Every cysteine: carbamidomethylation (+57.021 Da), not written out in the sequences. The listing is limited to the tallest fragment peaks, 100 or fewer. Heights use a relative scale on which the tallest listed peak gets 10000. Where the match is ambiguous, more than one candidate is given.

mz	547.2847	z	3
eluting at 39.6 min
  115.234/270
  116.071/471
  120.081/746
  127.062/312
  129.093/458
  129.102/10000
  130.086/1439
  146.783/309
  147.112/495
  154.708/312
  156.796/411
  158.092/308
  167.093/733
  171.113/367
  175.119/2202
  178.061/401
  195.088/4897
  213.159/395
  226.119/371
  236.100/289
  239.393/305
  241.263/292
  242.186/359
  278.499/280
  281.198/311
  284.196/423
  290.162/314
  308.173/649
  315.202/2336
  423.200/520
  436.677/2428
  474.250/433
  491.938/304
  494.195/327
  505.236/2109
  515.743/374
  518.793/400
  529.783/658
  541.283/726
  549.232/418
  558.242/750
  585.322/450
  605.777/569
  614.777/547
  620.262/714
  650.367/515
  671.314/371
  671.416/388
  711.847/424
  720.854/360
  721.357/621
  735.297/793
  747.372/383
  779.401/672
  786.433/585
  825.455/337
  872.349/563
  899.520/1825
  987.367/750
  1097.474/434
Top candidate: KAVIIKN[+0.9840]HDDGTGDR [0.99]
PTMs: deamidation on N7; Calculated mass: 1638.8325 Da; Precursor error: -0.2 ppm; Observed mass: 1638.832 Da; Stretches of unproven order: K1-A2, G11-D14
Fragment assignments:
- 175.119: y1+
- 505.236: y5+
- 620.262: y6+
- 735.297: y7+
- 872.349: y8+
- 436.677: y8++
- 987.367: y9+
- 494.195: y9++
- 558.242: y10++
- 614.777: y11++
- 671.314: y12++
- 720.854: y13++
- 158.092: y1-NH3+
- 1097.474: y10-H2O+
- 549.232: y10-H2O++
- 605.777: y11-H2O++
- 711.847: y13-H2O++
- 747.372: y14-H2O++
- 281.198: b3-H2O+
- 541.283: precursor-H2O+++
- 284.196: int AVI
- 721.357: y13++ M+1

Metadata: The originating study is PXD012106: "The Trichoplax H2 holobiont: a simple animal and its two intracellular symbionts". Material from Trichoplax sp. H2 was analysed. Experimental condition: material: whole animals. The proteins had been digested by trypsin. Instrument: Q Exactive (fragmentation by HCD).